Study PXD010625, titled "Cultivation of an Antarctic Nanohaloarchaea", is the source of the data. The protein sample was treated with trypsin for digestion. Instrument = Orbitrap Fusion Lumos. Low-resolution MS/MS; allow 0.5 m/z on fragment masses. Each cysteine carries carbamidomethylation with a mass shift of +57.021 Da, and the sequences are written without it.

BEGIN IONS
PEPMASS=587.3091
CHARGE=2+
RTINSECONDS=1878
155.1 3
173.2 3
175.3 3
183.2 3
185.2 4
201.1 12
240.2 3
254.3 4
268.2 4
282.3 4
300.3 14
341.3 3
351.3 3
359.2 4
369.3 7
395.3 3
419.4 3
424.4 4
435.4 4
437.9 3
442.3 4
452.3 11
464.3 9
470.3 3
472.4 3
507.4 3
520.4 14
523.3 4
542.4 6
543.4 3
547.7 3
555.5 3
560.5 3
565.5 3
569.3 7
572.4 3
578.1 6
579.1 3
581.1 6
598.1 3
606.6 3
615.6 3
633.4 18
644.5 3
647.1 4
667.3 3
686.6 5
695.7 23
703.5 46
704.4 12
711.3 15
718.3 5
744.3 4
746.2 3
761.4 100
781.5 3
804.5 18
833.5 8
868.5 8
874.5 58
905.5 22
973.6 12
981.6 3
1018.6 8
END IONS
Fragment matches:
| m/z | ion |
|---|---|
| 175.3 | y1 +R |
| 419.4 | y3 +ED |
| 520.4 | y4 +T |
| 633.4 | y5 +L |
| 704.4 | y6 +A |
| 761.4 | y7 +G |
| 874.5 | y8 +L |
| 973.6 | y9 +V |
| 201.1 | b2 +EA |
| 300.3 | b3 +V |
| 470.3 | b5 +LG |
| 183.2 | b2-H2O |
| 282.3 | b3-H2O |
| 395.3 | b4-H2O |
| 452.3 | b5-H2O |
| 523.3 | b6-H2O |
| 981.6 | b10-H2O |
| 173.2 | a2 |
| 442.3 | a5 |
Putative peptide: EAVLGALTEDR (prob. 99%)
Mods: none | Formula: C49H84N14O19 | Mass error: -0.1 ppm | Explained intensity: 49% | Cleavages seen: 8 of 10 | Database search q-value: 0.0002 | Neutral mass: 1172.604 Da | Stretches of unproven order: E1-A2, E9-D10